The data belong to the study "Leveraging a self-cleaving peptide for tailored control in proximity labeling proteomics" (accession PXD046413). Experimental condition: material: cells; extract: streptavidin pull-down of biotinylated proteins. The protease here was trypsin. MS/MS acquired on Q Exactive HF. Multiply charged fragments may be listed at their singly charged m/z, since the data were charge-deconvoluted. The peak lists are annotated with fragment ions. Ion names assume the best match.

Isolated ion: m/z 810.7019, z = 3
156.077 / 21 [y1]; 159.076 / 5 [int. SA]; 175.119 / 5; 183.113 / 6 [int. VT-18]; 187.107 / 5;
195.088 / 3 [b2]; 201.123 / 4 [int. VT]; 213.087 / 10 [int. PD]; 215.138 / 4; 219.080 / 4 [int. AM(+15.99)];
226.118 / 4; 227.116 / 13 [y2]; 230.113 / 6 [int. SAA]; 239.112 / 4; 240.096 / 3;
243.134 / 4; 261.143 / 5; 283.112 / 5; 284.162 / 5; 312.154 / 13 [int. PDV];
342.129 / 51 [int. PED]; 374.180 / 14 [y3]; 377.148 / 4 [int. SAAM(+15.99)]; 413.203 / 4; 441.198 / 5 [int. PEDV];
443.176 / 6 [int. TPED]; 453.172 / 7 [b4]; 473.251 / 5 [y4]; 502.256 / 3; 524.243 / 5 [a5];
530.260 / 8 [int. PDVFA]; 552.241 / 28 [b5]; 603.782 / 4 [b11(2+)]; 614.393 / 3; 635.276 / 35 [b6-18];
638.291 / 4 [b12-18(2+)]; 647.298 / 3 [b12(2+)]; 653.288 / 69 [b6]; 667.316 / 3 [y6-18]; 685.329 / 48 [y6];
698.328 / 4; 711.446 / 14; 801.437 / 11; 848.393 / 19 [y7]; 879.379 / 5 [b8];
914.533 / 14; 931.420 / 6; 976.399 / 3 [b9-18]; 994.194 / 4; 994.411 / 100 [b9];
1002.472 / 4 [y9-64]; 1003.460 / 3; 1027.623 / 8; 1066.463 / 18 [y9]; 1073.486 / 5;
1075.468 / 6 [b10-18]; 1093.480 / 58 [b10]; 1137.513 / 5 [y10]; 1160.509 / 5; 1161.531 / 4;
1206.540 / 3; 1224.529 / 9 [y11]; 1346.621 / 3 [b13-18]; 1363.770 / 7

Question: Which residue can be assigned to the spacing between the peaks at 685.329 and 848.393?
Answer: The separation is 163.064, consistent with tyrosine (Y) at residue mass 163.063.

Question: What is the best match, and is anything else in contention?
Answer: HGEEVTPEDVLSAAM(+15.99)YPDVFAH [near certain]

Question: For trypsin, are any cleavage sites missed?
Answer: No, none.

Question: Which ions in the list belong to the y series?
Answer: y1, y2, y3, y4, y6, y7, y9, y10 and y11.

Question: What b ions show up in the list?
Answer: b2, b4, b5, b6, b8, b9, b10, b11 and b12.